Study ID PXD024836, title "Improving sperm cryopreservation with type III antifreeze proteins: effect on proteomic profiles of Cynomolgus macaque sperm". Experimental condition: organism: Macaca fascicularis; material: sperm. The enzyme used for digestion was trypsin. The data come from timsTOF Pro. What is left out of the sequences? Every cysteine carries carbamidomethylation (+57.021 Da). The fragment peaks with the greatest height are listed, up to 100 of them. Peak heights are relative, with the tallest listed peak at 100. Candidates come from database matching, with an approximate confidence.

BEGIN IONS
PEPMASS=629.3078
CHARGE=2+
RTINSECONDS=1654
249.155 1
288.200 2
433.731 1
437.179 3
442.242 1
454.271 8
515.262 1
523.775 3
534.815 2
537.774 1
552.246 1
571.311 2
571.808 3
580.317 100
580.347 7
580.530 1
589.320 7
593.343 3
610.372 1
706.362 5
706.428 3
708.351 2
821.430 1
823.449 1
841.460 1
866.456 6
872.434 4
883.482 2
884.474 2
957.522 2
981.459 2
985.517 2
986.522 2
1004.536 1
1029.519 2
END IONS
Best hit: LYCLRPS(ph)LR [secure]
Modifications: phosphorylation on S7
Molecular formula: C52H89N16O16PS
Precursor mass error: -7.2 ppm
Intensity explained: 75%
Cleavages seen: 5 of 8
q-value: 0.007
Assigned peaks: 580.317 [precursor-98^2] | 454.271 [y4-98] | 706.362 [b5] | 872.434 [b7-98] | 523.775 [y8-98^2] | 437.179 [b3] | 986.522 [b8-98 isotope] | 288.200 [y2] | 985.517 [b8-98] | 708.351 [y5] | 981.459 [y7] | 883.482 [y7-98] | 610.372 [y5-98] | 552.246 [y4] | 442.242 [y7-98^2] | 821.430 [y6] | 249.155 [a2]